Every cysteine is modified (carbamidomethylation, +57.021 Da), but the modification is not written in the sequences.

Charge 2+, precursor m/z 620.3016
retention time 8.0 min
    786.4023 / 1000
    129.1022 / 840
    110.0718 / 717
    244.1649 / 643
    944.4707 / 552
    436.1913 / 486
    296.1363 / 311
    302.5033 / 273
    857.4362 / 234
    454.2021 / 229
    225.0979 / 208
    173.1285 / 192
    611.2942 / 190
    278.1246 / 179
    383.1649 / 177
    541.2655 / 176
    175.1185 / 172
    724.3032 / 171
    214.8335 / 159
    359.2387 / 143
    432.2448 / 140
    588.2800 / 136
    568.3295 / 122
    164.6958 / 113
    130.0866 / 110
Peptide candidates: {"ASHSAPAADSTPK": "very high"}
Mods: none
Formula: C51H82N16O20
Matched intensity: 81%
Order not fixed by the main ion series: A1-S2, P6-D9, S10-T11, P12-K13
Marked peaks: y2 at 244.16, y4 at 432.24, y8 at 786.40, y9 at 857.44, y10 at 944.47, y11++ at 541.27, b3 at 296.14, b4 at 383.16, b5 at 454.20, y1-H2O at 129.10, y1-NH3 at 130.09, b3-H2O at 278.12, b5-H2O at 436.19, precursor-H2O++ at 611.29, int SH at 225.10, immonium H at 110.07

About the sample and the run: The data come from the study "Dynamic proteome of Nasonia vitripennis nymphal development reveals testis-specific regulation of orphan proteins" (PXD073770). The specimen is from Nasonia vitripennis. The protease used was trypsin. The measurements were made on Q Exactive HF.